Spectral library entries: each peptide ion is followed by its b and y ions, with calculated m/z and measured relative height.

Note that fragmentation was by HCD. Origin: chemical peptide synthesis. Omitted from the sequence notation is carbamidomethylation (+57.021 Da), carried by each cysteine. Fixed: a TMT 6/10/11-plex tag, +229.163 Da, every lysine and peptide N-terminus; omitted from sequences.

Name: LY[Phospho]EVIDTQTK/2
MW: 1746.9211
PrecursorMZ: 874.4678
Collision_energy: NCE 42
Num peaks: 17
343.254 98 b1
376.276 85 y1
477.323 55 y2
586.284 40 b2
605.382 19 y3
706.430 69 y4
715.327 100 b3
814.395 59 b4
821.457 31 y5
927.479 21 b5
934.541 21 y6
1033.609 10 y7
1042.506 43 b6
1143.554 3 b7
1162.652 5 y8
1271.612 3 b8
1405.681 3 y9

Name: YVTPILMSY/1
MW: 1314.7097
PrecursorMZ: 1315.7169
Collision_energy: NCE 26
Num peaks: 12
393.234 14 b1
492.302 33 b2
513.238 1 y4
593.350 100 b3
690.402 1 b4
723.375 22 y6
803.486 54 b5
824.422 8 y7
916.570 77 b6
923.491 2 y8
1047.611 78 b7
1134.643 40 b8

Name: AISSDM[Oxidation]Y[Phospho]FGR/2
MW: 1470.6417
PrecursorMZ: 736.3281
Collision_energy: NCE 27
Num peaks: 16
175.119 19 y1
232.140 13 y2
301.207 44 b1
379.209 7 y3
414.291 47 b2
501.323 19 b3
588.355 7 b4
703.382 100 b5
769.274 58 y5
850.418 8 b6
971.333 8 y7
1058.365 24 y8
1093.447 9 b7
1171.449 15 y9
1240.516 7 b8
1297.537 6 b9

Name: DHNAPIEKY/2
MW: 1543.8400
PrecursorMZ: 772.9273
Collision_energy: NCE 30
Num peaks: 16
345.197 85 b1
439.763 2 y5 2+
482.256 40 b2
539.339 36 y2
596.299 60 b3
600.832 19 y8 2+
667.336 84 b4
668.382 29 y3
682.390 58 b8 2+
781.466 7 y4
877.473 11 b6
878.518 100 y5
949.556 31 y6
1006.516 16 b7
1063.599 23 y7
1200.657 28 y8

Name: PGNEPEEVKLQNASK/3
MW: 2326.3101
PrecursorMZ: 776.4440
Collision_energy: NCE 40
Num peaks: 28
376.276 38 y1
384.244 11 b2
463.308 30 y2
498.287 26 b3
534.345 21 y3
623.898 9 y7 2+
627.330 49 b4
648.388 29 y4
673.432 10 y8 2+
719.901 26 b9 2+
724.383 3 b5
737.953 6 y9 2+
776.443 100 b10 2+
802.475 3 y10 2+
840.472 8 b11 2+
851.001 31 y11 2+
853.425 14 b6
889.530 28 y6
897.494 12 b12 2+
915.522 4 y12 2+
933.012 5 b13 2+
972.544 4 y13 2+
976.528 4 b14 2+
982.468 29 b7
1001.055 3 y14 2+
1081.536 16 b8
1246.788 7 y7
1700.995 4 y11

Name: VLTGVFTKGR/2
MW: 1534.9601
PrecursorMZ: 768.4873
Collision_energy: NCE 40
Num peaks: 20
175.119 37 y1
232.140 7 y2
329.239 100 b1
442.323 65 b2
497.306 2 y7 2+
543.370 19 b3
589.398 7 y3
600.392 23 b4
604.372 3 y9 2+
652.921 5 b8 2+
681.431 11 b9 2+
690.446 35 y4
699.460 19 b5
837.514 18 y5
846.529 12 b6
936.583 8 y6
947.576 7 b7
993.604 30 y7
1094.652 41 y8
1207.736 69 y9

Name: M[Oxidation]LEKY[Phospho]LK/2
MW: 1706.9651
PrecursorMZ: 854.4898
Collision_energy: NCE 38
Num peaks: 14
376.276 100 y1
377.206 37 b1
488.799 2 b4 2+
489.360 26 y2
490.290 9 b2
545.327 22 y4 2+
609.849 3 y5 2+
619.332 7 b3
666.391 20 y6 2+
732.389 19 y3
976.590 3 b4
1089.647 11 y4
1218.690 2 y5
1331.774 7 y6

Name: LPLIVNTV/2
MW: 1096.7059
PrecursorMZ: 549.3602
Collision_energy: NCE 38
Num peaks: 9
118.086 4 y1
219.134 18 y2
333.177 1 y3
343.254 47 b1
440.307 6 b2
553.391 77 b3
666.475 100 b4
765.544 30 b5
879.586 10 b6

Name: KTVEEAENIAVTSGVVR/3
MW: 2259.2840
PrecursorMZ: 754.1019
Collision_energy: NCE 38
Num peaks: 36
175.119 29 y1
274.187 3 y2
294.218 6 b1 2+
344.742 14 b2 2+
373.256 1 y3
394.276 15 b3 2+
430.277 6 y4
458.797 34 b4 2+
517.309 11 y5
523.318 62 b5 2+
558.837 39 b6 2+
587.428 6 b1
618.357 28 y6
623.358 75 b7 2+
680.380 100 b8 2+
688.476 3 b2
717.425 31 y7
736.922 17 b9 2+
772.440 16 b10 2+
787.544 3 b3
788.462 61 y8
821.974 2 b11 2+
901.547 12 y9
916.587 5 b4
944.525 1 b14 2+
1015.589 14 y10
1043.593 4 b16 2+
1045.629 7 b5
1116.667 4 b6
1144.632 7 y11
1215.669 6 y12
1245.709 4 b7
1344.712 3 y13
1359.752 5 b8
1473.754 3 y14
1673.870 1 y16

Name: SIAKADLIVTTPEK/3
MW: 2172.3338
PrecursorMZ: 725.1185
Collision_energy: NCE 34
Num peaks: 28
301.689 8 y3 2+
317.202 4 b1
352.213 2 y4 2+
376.276 15 y1
429.794 4 b4 2+
430.286 4 b2
465.313 3 b5 2+
501.323 2 b3
505.318 4 y2
522.826 100 b6 2+
579.368 43 b7 2+
602.371 51 y3
635.910 54 b8 2+
658.387 5 y10 2+
685.445 34 b9 2+
703.419 15 y4
735.968 14 b10 2+
786.492 6 b11 2+
804.466 19 y5
837.016 1 y11 2+
872.535 2 y12 2+
903.535 12 y6
929.077 1 y13 2+
1016.619 3 y7
1044.645 2 b6
1129.703 5 y8
1157.729 1 b7
1270.813 2 b8